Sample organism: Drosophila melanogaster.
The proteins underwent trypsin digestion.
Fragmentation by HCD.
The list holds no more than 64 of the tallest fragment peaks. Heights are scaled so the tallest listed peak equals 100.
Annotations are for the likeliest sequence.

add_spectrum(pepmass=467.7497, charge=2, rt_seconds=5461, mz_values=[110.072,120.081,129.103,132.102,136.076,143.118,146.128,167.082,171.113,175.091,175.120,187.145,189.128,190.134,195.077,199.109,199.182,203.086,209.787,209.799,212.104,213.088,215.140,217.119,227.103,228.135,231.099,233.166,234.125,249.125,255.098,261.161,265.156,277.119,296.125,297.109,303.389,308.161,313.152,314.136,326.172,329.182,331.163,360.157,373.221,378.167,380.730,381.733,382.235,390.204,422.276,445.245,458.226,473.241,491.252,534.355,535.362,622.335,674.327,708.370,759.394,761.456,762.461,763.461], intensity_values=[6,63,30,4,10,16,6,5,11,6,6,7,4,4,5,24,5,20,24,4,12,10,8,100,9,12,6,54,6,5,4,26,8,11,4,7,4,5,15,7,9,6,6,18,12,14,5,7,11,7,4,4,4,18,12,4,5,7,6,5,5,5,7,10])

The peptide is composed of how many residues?
The peptide is 8 residues long.

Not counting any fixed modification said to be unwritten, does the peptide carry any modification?
None.

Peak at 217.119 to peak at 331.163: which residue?
The spacing of 114.044 matches asparagine (N), whose residue mass is 114.043.

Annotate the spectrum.
y(2)+ +PT: 217.119
y(3)+ +N: 331.163
b(2)+ +IF: 261.161
b(3)+ +E: 390.204
b(4)+ +T: 491.252
y(2)-H2O+: 199.109
y(3)-H2O+: 313.152
y(3)-NH3+: 314.136
b(4)-H2O+: 473.241
a(2)+: 233.166
internal-TI-CO: 187.145
internal-NP: 212.104
internal-ET-H2O: 213.088
internal-TI: 215.140
internal-IN: 228.135
internal-ET: 231.099
internal-FE-CO: 249.125
internal-FE: 277.119
internal-TIN: 329.182
internal-FET-H2O: 360.157
internal-FET: 378.167
internal-ETIN: 458.226
Imm-F: 120.081

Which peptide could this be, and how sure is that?
1. IFETINPT: secure

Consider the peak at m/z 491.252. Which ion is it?
m/z 491.252 represents b(4)+, namely the first 4 residues (IFET), charge 1+.

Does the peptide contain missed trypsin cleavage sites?
None were missed.